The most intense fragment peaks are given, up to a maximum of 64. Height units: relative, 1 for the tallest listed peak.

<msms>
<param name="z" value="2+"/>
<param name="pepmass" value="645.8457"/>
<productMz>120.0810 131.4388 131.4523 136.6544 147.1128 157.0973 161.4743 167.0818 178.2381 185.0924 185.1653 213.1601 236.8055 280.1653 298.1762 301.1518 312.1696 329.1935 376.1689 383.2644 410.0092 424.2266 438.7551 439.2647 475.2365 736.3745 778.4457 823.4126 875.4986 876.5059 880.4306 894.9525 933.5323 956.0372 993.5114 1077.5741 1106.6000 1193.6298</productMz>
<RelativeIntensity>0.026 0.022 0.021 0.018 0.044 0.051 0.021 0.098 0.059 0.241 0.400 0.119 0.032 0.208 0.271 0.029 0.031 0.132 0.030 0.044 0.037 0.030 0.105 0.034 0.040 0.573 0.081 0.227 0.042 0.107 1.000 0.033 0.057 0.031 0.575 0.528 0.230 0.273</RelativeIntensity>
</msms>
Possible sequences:
1) PSLLGSPFYPGR | 0.99
Modifications: none
Elemental formula: C61H91N15O16
Theoretical neutral mass: 1289.6768 Da
Backbone bonds with an ion: 7 of 11
Order taken from the database: P7-Y9, P10-R12
Peak identities: 120.0810 [imm(F)], 157.0973 [a2], 167.0818 [b2-H2O], 185.0924 [b2], 280.1653 [b3-H2O], 298.1762 [b3], 312.1696 [y3-NH3], 329.1935 [y3], 736.3745 [y6], 823.4126 [y7], 880.4306 [y8], 993.5114 [y9], 1106.6000 [y10], 1193.6298 [y11]

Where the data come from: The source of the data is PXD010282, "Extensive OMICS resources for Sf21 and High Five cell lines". The study covers Spodoptera frugiperda and Trichoplusia ni. Enzyme used for proteolysis: trypsin. Fragment m/z values are singly charged equivalents where a charge could be assigned, and as recorded otherwise.